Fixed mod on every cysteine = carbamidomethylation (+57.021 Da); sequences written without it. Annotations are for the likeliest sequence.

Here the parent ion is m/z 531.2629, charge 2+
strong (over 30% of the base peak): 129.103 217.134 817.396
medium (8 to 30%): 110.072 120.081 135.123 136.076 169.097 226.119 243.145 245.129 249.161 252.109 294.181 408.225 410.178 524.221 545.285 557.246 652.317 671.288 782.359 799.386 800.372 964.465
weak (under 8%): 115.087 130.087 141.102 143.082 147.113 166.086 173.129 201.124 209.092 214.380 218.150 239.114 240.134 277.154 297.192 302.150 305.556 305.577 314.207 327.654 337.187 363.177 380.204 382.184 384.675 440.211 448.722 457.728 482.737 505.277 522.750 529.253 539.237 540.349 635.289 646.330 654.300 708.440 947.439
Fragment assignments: 166.086 (y1 +F), 294.181 (y2 +K), 408.225 (y3 +N), 545.285 (y4 +H), 646.330 (y5 +T), 817.396 (y7 +GN), 964.465 (y8 +F), 482.737 (y8²⁺), 245.129 (b2 +PF), 302.150 (b3 +G), 654.300 (b6 +NTH), 327.654 (b6²⁺), 384.675 (b7²⁺ +N), 448.722 (b8²⁺ +K), 277.154 (y2-NH3), 799.386 (y7-H2O), 800.372 (y7-NH3), 947.439 (y8-NH3), 440.211 (b8-NH3²⁺), 217.134 (a2), 522.750 (p-NH3²⁺), 239.114 (internal-TH), 243.145 (internal-NK), 252.109 (internal-HN), 380.204 (internal-HNK), 410.178 (internal-GNTH), 110.072 (H immonium), 120.081 (F immonium)
Suggested sequence: PFGNTHNKF - very high, 99%
Modified residues: none
Formula: C49H68N14O13
Monoisotopic mass: 1060.5090 Da
Share of listed intensity explained: 58%
Backbone bonds with an ion: 8 of 8
Species: Mus musculus
Order not fixed by the main ion series: none

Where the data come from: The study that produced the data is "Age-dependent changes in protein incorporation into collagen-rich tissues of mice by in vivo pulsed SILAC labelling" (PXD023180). Origin (species): Mus musculus. The sample: treatment: pulsed SILAC heavy lysine diet. Proteolysis: trypsin. MS2 fragmentation method: HCD.